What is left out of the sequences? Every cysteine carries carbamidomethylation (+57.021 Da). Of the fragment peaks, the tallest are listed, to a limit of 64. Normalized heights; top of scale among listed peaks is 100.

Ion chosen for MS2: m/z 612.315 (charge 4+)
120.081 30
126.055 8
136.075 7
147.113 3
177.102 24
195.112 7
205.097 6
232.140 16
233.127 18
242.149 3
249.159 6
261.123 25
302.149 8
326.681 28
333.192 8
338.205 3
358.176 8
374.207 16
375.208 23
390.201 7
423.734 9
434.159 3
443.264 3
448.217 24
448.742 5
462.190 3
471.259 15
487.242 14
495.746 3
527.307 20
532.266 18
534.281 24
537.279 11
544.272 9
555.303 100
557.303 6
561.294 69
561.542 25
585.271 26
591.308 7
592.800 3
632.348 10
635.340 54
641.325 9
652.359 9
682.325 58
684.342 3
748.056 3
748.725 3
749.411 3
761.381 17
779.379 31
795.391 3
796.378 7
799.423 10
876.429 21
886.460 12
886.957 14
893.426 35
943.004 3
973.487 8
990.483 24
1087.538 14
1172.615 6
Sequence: GFPPYLPPRPGFFPPPPHSEGR 0.99
Chemical formula: C119H164N30O27
Bond coverage: 11 of 21
Taxon: Homo sapiens
Observed mass: 2445.231 Da
Order not fixed by the main ion series: G1-F2, P4-Y5, P7-F13, S19-E20, G21-R22
Ion assignments: {"120.081": "immonium F", "136.075": "immonium Y", "177.102": "a2", "205.097": "b2", "232.140": "y2", "302.149": "b3", "358.176": "int(PPY)", "374.207": "int(PYL)", "390.201": "y7^2+", "448.217": "y4", "471.259": "int(PPYL)", "487.242": "y9^2+", "555.303": "int(PRPGF)", "561.294": "y20^4+", "561.542": "y20^4+ M+1", "585.271": "y5", "591.308": "y16^3+", "652.359": "int(PPRPGF)", "682.325": "y6", "748.056": "y20^3+", "761.381": "y7-H2O", "779.379": "y7", "876.429": "y8", "886.460": "y16^2+", "886.957": "y16^2+ M+1", "943.004": "y17^2+", "973.487": "y9"}

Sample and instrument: Sample origin: Homo sapiens. Peptides were generated by digestion with trypsin. Peptides were fragmented with HCD.